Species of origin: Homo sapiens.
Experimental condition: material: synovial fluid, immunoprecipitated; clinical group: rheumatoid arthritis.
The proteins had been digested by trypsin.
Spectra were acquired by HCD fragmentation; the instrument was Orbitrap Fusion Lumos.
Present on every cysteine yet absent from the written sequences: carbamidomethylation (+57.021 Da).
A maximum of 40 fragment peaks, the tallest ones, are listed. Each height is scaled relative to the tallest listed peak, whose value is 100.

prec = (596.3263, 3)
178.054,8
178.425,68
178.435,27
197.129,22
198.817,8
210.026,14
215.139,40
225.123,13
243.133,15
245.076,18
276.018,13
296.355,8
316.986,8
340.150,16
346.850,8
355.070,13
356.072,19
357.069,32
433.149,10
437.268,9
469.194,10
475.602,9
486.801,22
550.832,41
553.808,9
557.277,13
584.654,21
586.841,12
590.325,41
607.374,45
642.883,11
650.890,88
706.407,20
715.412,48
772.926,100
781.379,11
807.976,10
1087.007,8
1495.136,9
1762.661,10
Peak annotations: 215.139 = a2+, 225.123 = b2-H2O+, 243.133 = b2+, 245.076 = internal DE, 340.150 = b3-H2O+, 437.268 = y7++, 469.194 = b4-H2O+, 486.801 = y8++, 550.832 = y9++, 590.325 = parent-H2O+++, 607.374 = y10++, 650.890 = y11++, 706.407 = y12-H2O++, 715.412 = y12++, 772.926 = y13++
Best hit: ELDESLQVAERLTRK
Confidence: 99%
Modified residues: none
Elemental formula: C75H131N23O27
Mass error: -0.8 ppm
Share of listed intensity explained: 58%
Cleavages seen: 7 of 14
Organism: Homo sapiens
Precursor neutral mass: 1785.957 Da
Order not shown by the fragments: E1-L2, A9-K15